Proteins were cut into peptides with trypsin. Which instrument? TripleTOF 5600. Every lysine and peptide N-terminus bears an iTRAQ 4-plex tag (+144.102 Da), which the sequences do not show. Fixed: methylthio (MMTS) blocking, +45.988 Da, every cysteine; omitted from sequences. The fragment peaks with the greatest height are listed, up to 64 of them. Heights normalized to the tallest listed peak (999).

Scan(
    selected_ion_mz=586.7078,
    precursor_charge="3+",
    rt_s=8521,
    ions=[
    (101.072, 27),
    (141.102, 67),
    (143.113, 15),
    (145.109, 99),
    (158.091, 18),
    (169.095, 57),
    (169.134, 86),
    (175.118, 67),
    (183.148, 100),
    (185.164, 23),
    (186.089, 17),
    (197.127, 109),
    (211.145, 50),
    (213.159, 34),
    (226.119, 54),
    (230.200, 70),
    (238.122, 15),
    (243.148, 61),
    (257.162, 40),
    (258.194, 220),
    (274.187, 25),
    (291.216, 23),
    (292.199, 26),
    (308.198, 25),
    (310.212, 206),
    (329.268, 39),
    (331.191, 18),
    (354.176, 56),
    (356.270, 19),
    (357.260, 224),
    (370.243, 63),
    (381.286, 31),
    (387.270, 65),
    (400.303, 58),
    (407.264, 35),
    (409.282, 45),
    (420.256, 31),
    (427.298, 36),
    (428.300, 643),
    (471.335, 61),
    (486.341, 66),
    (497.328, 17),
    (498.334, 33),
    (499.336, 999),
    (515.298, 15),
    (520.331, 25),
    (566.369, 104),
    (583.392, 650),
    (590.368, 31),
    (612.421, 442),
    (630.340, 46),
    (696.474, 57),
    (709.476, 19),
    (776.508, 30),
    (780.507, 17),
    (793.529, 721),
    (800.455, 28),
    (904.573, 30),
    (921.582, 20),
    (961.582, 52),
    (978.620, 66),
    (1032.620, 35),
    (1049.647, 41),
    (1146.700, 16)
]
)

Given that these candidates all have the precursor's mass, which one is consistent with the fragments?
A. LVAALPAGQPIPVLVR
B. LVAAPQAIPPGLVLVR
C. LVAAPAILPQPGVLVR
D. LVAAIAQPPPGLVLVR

A, sequence LVAALPAGQPIPVLVR. b and y ions that find a matching peak: 19 for A, 8 for B, 10 for C and 10 for D.

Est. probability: 99%
Assigned peaks: y1 (175.118), y2 (274.187), y3 (387.270), y4 (486.341), y5 (583.392), y5(2+) (292.199), y6 (696.474), y7 (793.529), y8 (921.582), y9 (978.620), y10 (1049.647), y11 (1146.700), b1 (258.194), b2 (357.260), b3 (428.300), b4 (499.336), b5 (612.421), b6 (709.476), b7 (780.507), y1-NH3 (158.091), y2-NH3 (257.162), y3-NH3 (370.243), y5-NH3 (566.369), y7-NH3 (776.508), y8-NH3 (904.573), y9-NH3 (961.582), y10-NH3 (1032.620), a1 (230.200), a2 (329.268), a3 (400.303), internal PV-CO (169.134), internal LP-CO (183.148), internal VL-CO (185.164), internal GQ (186.089), internal PV (197.127), internal LP (211.145), internal VL (213.159), internal QP (226.119), internal PIP (308.198), internal IPV (310.212), internal PAGQ (354.176), internal PIPV (407.264), internal PVLV (409.282), imm(Q) (101.072), intact tag (145.109)